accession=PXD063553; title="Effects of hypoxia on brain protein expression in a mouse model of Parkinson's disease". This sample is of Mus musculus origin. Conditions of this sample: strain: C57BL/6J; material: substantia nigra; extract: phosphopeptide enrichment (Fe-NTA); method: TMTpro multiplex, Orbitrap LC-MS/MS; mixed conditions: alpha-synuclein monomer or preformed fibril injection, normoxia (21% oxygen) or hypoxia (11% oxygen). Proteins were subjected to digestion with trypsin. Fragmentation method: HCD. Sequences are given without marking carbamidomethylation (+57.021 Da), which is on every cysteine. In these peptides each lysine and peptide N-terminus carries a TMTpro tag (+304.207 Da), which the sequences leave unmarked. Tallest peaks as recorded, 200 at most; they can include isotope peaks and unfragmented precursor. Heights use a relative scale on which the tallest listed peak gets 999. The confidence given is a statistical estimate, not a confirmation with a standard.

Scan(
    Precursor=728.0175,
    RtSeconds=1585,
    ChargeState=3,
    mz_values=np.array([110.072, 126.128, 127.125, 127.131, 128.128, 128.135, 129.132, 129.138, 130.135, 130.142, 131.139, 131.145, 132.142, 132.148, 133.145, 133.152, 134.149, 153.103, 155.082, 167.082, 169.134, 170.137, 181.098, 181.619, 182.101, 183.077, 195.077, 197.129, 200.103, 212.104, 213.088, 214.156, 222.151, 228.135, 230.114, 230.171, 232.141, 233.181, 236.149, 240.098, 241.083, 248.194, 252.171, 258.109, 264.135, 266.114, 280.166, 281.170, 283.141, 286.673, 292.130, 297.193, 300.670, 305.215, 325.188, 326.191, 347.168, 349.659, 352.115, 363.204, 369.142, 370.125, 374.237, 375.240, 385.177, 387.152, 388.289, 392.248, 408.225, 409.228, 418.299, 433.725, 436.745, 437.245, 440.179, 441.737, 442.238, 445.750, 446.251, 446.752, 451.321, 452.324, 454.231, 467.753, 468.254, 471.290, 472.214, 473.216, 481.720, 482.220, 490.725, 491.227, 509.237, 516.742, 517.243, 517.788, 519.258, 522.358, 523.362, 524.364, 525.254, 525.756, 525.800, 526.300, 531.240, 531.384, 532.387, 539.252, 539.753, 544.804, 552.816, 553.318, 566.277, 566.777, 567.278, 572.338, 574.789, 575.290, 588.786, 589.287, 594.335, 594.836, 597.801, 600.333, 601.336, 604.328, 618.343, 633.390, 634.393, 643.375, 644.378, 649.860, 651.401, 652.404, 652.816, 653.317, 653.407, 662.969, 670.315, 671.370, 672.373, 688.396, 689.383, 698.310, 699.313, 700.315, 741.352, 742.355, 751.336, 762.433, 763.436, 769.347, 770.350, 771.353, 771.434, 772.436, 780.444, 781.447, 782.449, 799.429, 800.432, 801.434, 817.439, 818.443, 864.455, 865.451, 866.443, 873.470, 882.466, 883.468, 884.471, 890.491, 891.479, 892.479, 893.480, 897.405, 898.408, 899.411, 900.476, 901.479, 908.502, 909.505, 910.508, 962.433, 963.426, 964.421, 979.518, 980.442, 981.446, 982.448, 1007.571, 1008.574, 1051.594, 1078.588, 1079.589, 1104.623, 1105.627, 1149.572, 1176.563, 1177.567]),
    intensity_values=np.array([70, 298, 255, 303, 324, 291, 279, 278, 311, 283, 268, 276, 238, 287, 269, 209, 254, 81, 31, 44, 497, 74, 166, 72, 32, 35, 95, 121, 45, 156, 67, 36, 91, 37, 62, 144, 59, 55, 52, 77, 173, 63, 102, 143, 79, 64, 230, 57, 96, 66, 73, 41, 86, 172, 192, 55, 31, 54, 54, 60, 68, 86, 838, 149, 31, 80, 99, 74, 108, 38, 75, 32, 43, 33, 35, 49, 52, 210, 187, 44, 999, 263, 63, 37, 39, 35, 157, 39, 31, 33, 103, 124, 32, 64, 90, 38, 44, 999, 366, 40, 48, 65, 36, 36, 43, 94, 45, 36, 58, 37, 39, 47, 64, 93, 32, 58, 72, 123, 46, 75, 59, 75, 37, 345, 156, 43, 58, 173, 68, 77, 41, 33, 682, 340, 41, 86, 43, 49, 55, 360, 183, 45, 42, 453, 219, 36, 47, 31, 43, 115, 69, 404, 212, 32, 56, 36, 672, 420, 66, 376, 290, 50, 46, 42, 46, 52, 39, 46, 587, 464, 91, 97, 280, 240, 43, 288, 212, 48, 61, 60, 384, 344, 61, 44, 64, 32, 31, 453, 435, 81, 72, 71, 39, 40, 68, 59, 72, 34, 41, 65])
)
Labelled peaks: 451.321 y1 +K, 522.358 y2 +A, 651.401 y3 +E, 780.444 y4 +E, 908.502 y5 +Q, 1007.571 y6 +V, 1104.623 y7 +P, 552.816 y7^2, 472.214 b1 +S[Phospho], 698.310 b3 +PE, 769.347 b4 +A, 897.405 b5 +Q, 633.390 y3-18, 762.433 y4-18, 890.491 y5-18, 891.479 y5-17, 445.750 y5-18^2, 594.335 y8-98^2, 471.290 b2-98, 600.333 b3-98, 671.370 b4-98, 751.336 b4-18, 799.429 b5-98, 980.442 b6-98, 1176.563 b8-98, 670.315 a3, 741.352 a4, 169.134 int. PV-28, 197.129 int. PV, 200.103 int. AQ, 228.135 int. VQ, 230.114 int. QE-28, 240.098 int. QE-18, 258.109 int. QE, 325.188 int. PVQ, 369.142 int. QEE-18, 387.152 int. QEE, 454.231 int. PVQE, 305.215 whole tag, 126.128 reporter ion, 127.125 reporter ion, 127.131 reporter ion, 128.128 reporter ion, 128.135 reporter ion, 129.132 reporter ion, 129.138 reporter ion, 130.135 reporter ion, 130.142 reporter ion, 131.139 reporter ion, 131.145 reporter ion, 132.142 reporter ion, 132.148 reporter ion, 133.145 reporter ion, 133.152 reporter ion, 134.149 reporter ion, 170.137 int. PV-28 isotope, 326.191 int. PVQ isotope, 446.251 y5-18^2 isotope, 446.752 y5-18^2 2nd isotope, 452.324 y1 isotope, 473.216 b1 isotope, 523.362 y2 isotope, 524.364 y2 2nd isotope, 553.318 y7^2 isotope, 594.836 y8-98^2 isotope, 601.336 b3-98 isotope, 634.393 y3-18 isotope, 652.404 y3 isotope, 653.407 y3 2nd isotope, 672.373 b4-98 isotope, 699.313 b3 isotope, 700.315 b3 2nd isotope, 742.355 a4 isotope, 763.436 y4-18 isotope, 770.350 b4 isotope, 771.353 b4 2nd isotope, 781.447 y4 isotope, 782.449 y4 2nd isotope, 800.432 b5-98 isotope, 801.434 b5-98 2nd isotope, 892.479 y5-17 isotope, 893.480 y5-17 2nd isotope, 898.408 b5 isotope, 899.411 b5 2nd isotope, 909.505 y5 isotope, 910.508 y5 2nd isotope, 981.446 b6-98 isotope, 982.448 b6-98 2nd isotope, 1008.574 y6 isotope, 1105.627 y7 isotope
Best candidate: S[Phospho]PEAQT[Phospho]PVQEEAK
ID confidence: firm, 99%
PTMs: phosphorylation on S1 and phosphorylation on T6
Calculated monoisotopic mass: 2181.0253 Da
Error: +2.5 ppm
Explained intensity: 69%
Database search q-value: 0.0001
From protein: Neurofilament heavy polypeptide (Nefh, P19246)
Residues: 834-846
Organism: Mus musculus
Neutral mass: 2181.031 Da